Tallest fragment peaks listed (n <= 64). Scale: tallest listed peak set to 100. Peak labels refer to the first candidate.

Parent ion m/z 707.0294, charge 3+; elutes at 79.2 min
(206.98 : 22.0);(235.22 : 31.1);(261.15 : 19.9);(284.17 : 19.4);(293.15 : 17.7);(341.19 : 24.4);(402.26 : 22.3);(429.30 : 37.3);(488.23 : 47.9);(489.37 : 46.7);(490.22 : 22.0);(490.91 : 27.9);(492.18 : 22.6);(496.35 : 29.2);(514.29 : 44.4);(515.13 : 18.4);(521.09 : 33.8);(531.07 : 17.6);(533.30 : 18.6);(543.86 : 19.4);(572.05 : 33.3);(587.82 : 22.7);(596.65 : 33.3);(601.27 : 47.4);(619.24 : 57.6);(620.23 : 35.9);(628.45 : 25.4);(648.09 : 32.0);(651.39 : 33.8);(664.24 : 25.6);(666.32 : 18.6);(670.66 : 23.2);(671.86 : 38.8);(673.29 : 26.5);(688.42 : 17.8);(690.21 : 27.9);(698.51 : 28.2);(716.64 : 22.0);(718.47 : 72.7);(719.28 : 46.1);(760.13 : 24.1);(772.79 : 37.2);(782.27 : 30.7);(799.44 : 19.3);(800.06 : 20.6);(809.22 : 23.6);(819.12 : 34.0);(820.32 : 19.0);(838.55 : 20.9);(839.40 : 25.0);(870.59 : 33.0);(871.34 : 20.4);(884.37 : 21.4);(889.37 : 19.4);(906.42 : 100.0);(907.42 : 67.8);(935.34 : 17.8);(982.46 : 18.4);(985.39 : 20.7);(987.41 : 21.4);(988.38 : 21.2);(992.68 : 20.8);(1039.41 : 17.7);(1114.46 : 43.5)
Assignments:
y(4): 619.24
y(5): 718.47
y(6): 819.12
y(7): 906.42
y(13)^2+: 760.13
b(3): 341.19
b(4): 488.23
b(5): 601.27
b(6): 698.51
b(7): 799.44
b(10): 1114.46
y(7)-NH3: 889.37
y(8)-H2O: 987.41
y(6) isotope: 820.32
y(7) isotope: 907.42
Best hit: NILM[Oxidation]IPTISDVSTVEEWR (prob. 0.99)
Modifications: oxidation on M4
Elemental formula: C93H151N23O31S
Calculated mass: 2118.0667 Da
Mass error: -0.2 ppm
Share of listed intensity explained: 33%
Cleavages seen: 10 of 17
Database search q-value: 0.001
Neutral mass: 2118.066 Da
Order taken from the database: N1-L3, I8-D10, E15-R18

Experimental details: The analysed material came from Arabidopsis thaliana. Sample details: genotype: DCS6 overexpression (YFP tag); treatment: immunoprecipitation bait DCS6 (YFP tag). The digest was prepared with trypsin. Peptides were fragmented with HCD and the spectra were recorded on Orbitrap Fusion. Fragment m/z values are accurate only to about 0.5.